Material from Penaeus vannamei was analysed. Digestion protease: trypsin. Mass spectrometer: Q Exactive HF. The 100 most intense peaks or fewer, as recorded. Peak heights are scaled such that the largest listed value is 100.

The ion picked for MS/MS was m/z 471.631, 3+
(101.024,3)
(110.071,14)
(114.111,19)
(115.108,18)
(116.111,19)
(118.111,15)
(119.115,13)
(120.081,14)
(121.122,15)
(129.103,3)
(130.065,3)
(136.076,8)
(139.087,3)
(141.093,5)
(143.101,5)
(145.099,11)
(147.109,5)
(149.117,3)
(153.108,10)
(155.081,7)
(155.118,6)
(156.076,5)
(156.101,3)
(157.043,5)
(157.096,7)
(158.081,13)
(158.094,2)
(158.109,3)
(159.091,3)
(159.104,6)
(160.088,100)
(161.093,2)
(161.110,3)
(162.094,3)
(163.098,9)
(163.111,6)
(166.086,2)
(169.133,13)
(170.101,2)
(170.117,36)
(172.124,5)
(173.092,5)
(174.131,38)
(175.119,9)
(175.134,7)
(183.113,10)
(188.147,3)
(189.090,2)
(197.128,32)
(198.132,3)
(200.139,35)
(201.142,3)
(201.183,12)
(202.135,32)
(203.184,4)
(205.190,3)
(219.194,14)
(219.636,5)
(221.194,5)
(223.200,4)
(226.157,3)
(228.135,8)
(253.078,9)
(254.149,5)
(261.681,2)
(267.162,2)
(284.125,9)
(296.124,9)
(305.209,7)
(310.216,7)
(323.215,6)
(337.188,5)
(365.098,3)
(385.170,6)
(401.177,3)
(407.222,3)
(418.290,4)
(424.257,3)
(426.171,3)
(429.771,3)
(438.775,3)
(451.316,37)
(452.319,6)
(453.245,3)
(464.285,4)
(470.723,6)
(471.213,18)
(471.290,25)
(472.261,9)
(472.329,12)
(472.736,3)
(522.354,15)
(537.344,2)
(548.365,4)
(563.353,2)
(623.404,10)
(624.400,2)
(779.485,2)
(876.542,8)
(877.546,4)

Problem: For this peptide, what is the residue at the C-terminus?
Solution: Lysine, symbol K.

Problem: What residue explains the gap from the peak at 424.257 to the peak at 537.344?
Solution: Gap 113.087: leucine or isoleucine (L/I), residue mass 113.084.

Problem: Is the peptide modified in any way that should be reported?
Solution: Yes, list an iTRAQ 8-plex tag on K11.

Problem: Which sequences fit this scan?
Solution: NLPVIPGVTAK(itraq8)
Conf.: 99%

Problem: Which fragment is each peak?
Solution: reporter ion = 114.111, reporter ion = 115.108, reporter ion = 116.111, reporter ion = 118.111, reporter ion = 119.115, reporter ion = 121.122, a2 = 200.139, a2 isotope = 201.142, b2 = 228.135, y2 2+ = 261.681, b4-NH3 = 407.222, b4 = 424.257, y6-H2O 2+ = 429.771, y6 2+ = 438.775, y1 = 451.316, y1 isotope = 452.319, y2 = 522.354, b5 = 537.344, y3 = 623.404, y5 = 779.485, y6 = 876.542, y6 isotope = 877.546

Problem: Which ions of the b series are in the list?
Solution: b2, b4 and b5.

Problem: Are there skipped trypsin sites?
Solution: Missed sites: 0.

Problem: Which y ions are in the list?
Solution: y1, y2, y3, y5 and y6.

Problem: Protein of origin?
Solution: Eukaryotic initiation factor 4E binding protein (C7M84_013241, A0A3R7PEN3), residues 75 to 85.